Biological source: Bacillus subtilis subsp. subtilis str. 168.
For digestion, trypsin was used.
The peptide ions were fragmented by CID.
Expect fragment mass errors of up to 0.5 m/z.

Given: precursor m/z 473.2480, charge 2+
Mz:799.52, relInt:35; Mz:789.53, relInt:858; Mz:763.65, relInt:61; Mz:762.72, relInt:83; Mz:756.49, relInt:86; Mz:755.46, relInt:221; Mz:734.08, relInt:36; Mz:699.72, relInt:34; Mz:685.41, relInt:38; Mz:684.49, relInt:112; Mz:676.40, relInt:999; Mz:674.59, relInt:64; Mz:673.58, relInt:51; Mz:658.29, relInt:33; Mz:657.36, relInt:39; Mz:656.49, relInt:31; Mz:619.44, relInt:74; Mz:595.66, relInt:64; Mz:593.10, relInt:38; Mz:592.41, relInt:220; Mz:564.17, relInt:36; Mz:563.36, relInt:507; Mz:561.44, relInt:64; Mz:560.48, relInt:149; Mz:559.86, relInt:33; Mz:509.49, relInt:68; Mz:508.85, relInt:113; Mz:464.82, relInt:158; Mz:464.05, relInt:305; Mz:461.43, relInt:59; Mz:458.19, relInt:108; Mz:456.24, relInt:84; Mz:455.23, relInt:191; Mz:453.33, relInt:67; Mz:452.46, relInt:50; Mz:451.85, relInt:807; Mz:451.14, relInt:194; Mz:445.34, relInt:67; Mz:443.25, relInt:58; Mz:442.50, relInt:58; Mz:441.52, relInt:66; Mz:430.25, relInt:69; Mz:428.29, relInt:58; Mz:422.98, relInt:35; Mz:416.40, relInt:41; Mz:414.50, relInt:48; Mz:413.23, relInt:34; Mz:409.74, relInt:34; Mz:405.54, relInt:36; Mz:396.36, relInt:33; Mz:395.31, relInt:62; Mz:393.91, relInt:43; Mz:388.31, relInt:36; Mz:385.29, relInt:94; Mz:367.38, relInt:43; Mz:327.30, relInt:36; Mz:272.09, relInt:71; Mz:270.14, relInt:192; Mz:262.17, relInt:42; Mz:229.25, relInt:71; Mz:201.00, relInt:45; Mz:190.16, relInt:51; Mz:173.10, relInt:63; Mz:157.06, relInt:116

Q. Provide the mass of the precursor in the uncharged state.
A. The m/z less the proton mass (1.00728), all multiplied by 2, is 944.481 Da.

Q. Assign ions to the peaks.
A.
- 262.17: y2+
- 619.44: y5+
- 676.40: y6+
- 789.53: y7+
- 157.06: b1+
- 270.14: b2+
- 327.30: b3+
- 684.49: b6+
- 799.52: b7+
- 464.05: parent-H2O++
- 685.41: b6+ isotope

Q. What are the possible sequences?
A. (+43.01)-IIGEDIDK (85%)

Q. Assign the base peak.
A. m/z 676.40 is assigned as y6+, that is, the last 6 residues (GEDIDK), charge 1+.

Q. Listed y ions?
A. y2, y5, y6 and y7.

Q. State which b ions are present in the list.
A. b1, b2, b3, b6 and b7.